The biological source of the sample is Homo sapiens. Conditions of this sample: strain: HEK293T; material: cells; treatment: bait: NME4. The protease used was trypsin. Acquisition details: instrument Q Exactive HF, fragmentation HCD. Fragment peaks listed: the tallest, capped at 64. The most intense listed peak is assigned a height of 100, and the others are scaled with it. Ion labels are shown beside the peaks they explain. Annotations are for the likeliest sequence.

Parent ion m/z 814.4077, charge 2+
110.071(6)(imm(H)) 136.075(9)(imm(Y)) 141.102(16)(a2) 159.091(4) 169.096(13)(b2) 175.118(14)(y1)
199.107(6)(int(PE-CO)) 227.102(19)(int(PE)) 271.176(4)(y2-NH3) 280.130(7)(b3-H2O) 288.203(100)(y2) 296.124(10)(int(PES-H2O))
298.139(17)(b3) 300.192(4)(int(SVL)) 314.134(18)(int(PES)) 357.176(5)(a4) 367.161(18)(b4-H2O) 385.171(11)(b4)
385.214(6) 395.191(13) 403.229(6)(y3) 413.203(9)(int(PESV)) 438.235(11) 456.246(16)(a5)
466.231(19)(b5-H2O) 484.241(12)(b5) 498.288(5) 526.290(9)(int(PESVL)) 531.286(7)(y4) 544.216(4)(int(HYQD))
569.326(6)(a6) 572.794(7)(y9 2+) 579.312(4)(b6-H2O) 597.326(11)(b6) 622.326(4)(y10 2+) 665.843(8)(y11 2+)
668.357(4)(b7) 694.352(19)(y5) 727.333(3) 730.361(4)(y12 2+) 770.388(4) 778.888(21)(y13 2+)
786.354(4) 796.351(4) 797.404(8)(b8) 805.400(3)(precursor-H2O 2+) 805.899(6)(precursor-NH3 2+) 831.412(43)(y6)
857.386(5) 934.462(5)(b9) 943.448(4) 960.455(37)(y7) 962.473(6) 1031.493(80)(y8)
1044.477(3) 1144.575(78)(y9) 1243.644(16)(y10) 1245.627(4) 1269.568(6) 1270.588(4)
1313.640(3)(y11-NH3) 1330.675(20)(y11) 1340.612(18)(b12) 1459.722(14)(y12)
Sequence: APESVLAEHYQDLR
How sure: very strong, 99%
Alternative assignments: none
Modified residues: none
Elemental formula: C71H110N20O24
Error: +0.4 ppm
Cleavages seen: 13 of 13
Protein's organism: Homo sapiens
Specificity: one end was not made by the enzyme